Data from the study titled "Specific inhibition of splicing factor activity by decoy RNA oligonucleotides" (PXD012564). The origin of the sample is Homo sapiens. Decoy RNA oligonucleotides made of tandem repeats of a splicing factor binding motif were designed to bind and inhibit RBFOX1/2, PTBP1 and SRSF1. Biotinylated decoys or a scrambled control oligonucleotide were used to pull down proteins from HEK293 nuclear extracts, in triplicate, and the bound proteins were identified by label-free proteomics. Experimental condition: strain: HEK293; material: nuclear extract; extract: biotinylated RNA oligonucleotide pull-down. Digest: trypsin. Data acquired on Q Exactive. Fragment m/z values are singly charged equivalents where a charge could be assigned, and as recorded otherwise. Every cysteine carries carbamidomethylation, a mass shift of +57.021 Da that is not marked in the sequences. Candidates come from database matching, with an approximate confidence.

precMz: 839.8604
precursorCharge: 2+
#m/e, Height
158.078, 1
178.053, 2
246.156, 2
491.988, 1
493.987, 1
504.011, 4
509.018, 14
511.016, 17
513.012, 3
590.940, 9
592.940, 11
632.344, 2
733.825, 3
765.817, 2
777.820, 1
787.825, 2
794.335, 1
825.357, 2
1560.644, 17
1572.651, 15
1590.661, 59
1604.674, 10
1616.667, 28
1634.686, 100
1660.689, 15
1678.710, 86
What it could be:
1. GDM[Oxidation]TNSDFYSKNQR: tentative, 60%
Annotated peaks: 632.344 = y5, 1604.674 = y13-NH3, 1678.710 = p